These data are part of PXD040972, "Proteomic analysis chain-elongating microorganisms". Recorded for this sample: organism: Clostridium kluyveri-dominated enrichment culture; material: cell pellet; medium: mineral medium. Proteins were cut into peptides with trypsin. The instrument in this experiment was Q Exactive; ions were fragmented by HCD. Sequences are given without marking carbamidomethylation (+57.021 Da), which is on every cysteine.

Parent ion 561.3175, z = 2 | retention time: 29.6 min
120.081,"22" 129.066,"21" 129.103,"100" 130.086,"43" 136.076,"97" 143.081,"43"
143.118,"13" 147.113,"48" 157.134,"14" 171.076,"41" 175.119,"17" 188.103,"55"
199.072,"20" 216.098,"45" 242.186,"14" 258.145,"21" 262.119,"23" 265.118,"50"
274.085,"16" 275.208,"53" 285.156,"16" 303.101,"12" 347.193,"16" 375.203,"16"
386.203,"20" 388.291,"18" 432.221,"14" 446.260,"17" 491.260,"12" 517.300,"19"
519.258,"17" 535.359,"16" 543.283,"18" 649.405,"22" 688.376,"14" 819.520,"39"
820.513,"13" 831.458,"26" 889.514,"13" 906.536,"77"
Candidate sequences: {"NTSGINFIKK": "99%"}
Modified residues: none | Share of listed intensity explained: 54% | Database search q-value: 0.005
Peak labels:
mz,ion
147.113,y1 +K
275.208,y2 +K
388.291,y3 +I
535.359,y4 +F
649.405,y5 +N
906.536,y8 +SGI
216.098,b2 +NT
129.103,y1-H2O
130.086,y1-NH3
889.514,y8-NH3
199.072,b2-NH3
188.103,a2
242.186,int(IK)
258.145,int(SGI)
262.119,int(NF)
285.156,int(GIN)
375.203,int(INF)
432.221,int(GINF)
120.081,imm F